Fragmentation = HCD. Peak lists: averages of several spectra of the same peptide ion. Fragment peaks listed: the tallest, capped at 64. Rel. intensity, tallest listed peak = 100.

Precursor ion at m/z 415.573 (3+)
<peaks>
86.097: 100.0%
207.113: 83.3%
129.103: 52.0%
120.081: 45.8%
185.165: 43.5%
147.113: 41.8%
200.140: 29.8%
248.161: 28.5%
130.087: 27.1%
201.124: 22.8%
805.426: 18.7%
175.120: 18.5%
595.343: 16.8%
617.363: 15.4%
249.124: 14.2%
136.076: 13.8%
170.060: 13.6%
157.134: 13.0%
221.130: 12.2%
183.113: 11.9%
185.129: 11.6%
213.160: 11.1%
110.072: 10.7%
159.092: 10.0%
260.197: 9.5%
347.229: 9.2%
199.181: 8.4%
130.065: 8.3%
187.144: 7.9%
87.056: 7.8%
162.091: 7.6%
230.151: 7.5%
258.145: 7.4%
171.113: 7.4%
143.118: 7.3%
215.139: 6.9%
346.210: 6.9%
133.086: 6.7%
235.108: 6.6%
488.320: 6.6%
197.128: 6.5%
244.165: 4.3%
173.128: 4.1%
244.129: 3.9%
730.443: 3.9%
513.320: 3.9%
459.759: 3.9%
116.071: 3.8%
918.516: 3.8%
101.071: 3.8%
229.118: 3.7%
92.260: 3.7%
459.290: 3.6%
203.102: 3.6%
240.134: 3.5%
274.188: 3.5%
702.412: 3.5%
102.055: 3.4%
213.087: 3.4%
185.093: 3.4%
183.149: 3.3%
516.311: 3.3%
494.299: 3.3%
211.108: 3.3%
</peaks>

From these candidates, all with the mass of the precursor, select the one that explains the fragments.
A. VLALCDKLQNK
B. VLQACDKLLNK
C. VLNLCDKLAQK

(C)
Matching the b and y ions to the spectrum gives 2 for A, 4 for B and 9 for C.

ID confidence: 99%
Identified fragments: y1 147.113, y3 346.210, y4 459.290, y4^2 230.151, y6 702.412, y7 805.426, y8 918.516, y8^2 459.759, b2 213.160, y1-H2O 129.103, y1-NH3 130.087, y2-NH3 258.145, a2 185.165, imm(L/I) 86.097, imm(N) 87.056, imm(Q) 101.071